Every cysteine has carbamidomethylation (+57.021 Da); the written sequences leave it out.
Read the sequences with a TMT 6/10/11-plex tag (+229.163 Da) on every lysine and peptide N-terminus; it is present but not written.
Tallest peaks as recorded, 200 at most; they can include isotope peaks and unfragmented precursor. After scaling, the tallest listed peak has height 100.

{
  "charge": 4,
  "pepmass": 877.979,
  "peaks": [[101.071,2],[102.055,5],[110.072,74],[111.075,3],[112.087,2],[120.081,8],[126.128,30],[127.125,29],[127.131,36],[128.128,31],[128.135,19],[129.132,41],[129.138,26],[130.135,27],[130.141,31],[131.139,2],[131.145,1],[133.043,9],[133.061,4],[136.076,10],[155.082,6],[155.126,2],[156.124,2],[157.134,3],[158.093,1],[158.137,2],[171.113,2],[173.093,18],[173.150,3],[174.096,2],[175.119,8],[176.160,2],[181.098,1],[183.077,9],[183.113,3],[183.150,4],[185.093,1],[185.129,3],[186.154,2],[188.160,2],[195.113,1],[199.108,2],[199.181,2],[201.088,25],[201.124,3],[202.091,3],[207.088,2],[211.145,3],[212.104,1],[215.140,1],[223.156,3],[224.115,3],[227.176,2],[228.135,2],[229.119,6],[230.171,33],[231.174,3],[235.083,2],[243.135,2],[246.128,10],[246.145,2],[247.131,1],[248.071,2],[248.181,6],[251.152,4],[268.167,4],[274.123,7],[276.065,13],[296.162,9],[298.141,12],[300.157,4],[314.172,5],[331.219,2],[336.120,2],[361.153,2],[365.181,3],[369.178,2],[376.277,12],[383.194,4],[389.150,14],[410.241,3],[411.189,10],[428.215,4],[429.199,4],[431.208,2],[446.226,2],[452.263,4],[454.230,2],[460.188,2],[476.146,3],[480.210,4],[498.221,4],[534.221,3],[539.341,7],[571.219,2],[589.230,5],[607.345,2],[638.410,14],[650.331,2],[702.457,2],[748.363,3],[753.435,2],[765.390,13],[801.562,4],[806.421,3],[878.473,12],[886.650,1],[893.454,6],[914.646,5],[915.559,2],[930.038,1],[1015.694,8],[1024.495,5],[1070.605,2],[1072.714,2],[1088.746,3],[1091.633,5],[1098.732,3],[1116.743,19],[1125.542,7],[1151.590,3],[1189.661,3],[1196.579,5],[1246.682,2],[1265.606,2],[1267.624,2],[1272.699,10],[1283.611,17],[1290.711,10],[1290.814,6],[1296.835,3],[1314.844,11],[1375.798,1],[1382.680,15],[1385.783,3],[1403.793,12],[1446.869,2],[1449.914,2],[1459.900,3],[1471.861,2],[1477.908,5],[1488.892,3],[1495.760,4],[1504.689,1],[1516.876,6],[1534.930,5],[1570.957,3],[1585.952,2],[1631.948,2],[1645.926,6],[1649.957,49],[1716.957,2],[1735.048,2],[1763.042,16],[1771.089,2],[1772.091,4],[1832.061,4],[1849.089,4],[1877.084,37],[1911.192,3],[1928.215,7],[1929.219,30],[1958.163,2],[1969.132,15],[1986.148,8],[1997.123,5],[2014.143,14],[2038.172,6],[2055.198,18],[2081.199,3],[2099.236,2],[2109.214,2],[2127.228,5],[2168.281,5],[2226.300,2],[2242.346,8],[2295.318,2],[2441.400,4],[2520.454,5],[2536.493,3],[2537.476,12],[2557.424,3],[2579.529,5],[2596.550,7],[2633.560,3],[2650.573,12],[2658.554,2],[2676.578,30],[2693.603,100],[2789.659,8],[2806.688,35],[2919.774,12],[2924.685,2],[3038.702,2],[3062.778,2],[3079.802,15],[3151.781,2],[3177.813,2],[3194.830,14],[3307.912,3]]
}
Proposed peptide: TLKLTTPTYGDLNHLVSATMSGVTTCLR
Confidence: confident
Close rivals: none
PTMs: only the fixed ones; Chemical formula: C147[13C]8H260N38[15N]2O47S2; Bond coverage: 21 of 27; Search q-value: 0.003; Precursor neutral mass: 3507.887 Da; Order not shown by the fragments: L2-K3, P7-T8, G22-V23, T24-L27
Peak labels:
110.072,immonium H
111.075,immonium H isotope
112.087,immonium R-17
126.128,reporter
127.125,reporter
127.131,reporter
128.128,reporter
128.135,reporter
129.132,reporter
129.138,reporter
130.135,reporter
130.141,reporter
131.139,reporter
131.145,reporter
133.043,immonium C(cam)
136.076,immonium Y
158.093,y1-17
175.119,y1
230.171,whole tag
231.174,whole tag isotope
300.157,internal-TTP
331.219,b1
336.120,internal-YGD
431.208,y3-17
534.221,internal-PTYGD
650.331,y5
801.562,b3
806.421,y7
886.650,a4
893.454,y8
914.646,b4
930.038,b13-18^2+
1015.694,b5
1024.495,y9
1088.746,a6
1098.732,b6-18
1116.743,b6
1125.542,y10
1196.579,y11
1265.606,y12-18
1283.611,y12
1296.835,b8-18
1314.844,b8
1382.680,y13
1449.914,a9
1459.900,b9-18
1477.908,b9
1495.760,y14
1534.930,b10
1631.948,b11-18
1649.957,b11
1735.048,a12
1763.042,b12
1849.089,a13
1877.084,b13
1986.148,a14
1997.123,b14-17
2014.143,b14
2099.236,a15
2109.214,b15-18
2127.228,b15
2226.300,b16
2295.318,b17-18

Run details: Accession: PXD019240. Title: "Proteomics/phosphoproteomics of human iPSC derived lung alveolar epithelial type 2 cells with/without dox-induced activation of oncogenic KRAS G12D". Source species: Homo sapiens. Sample conditions: strain: iPSC line with NKX2-1 GFP and SFTPC tdTomato reporters; material: iPSC-derived alveolar epithelial type 2 cells; genotype: doxycycline-inducible KRAS G12D in AAVS1; extract: whole proteome; tmt mix: doxycycline vs vehicle. Cleavage enzyme: trypsin. The instrument in this experiment was Q Exactive HF-X. The peak lists were processed by MaxQuant, which moves fragments of known charge to their 1+ m/z.